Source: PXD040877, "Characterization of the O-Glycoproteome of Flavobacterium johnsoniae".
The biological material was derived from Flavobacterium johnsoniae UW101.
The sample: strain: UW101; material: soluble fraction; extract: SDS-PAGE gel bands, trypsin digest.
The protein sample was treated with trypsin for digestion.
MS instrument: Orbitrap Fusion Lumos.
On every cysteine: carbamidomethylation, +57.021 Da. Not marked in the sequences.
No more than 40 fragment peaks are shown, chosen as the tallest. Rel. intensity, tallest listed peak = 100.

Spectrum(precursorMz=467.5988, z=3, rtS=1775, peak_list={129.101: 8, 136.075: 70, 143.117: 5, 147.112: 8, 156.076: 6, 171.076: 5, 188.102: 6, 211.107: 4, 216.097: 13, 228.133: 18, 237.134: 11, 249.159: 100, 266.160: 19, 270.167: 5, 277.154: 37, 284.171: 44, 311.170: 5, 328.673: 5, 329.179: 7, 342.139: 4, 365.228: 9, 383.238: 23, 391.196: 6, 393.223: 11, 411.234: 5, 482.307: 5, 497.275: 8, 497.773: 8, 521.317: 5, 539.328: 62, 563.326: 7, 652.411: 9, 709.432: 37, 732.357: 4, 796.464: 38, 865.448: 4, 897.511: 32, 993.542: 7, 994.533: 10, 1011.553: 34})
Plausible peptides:
1. IYINTSGIGVVHK (prob. 0.99)
Modifications: none | Chemical formula: C64H105N17O18 | Theoretical neutral mass: 1399.7823 Da | Precursor mass error: -5.5 ppm | Share of listed intensity explained: 93% | From protein: Hydrogenase expression/formation protein HypE (Fjoh_3902, A5FD00) | Taxon: Flavobacterium johnsoniae
Peak labels: [(249.159, "a2"), (136.075, "immonium Y"), (539.328, "y5"), (284.171, "y2"), (796.464, "y8"), (709.432, "y7"), (277.154, "b2"), (1011.553, "y10"), (897.511, "y9"), (383.238, "y3"), (266.160, "y2-H2O"), (228.133, "internal-IN"), (216.097, "internal-NT"), (237.134, "internal-VH"), (393.223, "internal-GVVH"), (994.533, "y10-NH3"), (652.411, "y6"), (365.228, "y3-H2O"), (129.101, "y1-H2O"), (497.773, "y10-NH3 2+"), (497.275, "y10-H2O 2+"), (147.112, "y1"), (993.542, "y10-H2O"), (329.179, "internal-INT"), (188.102, "internal-NT-CO"), (391.196, "internal-YIN"), (311.170, "internal-INT-H2O"), (482.307, "y4"), (270.167, "y5 2+"), (732.357, "b7-NH3")]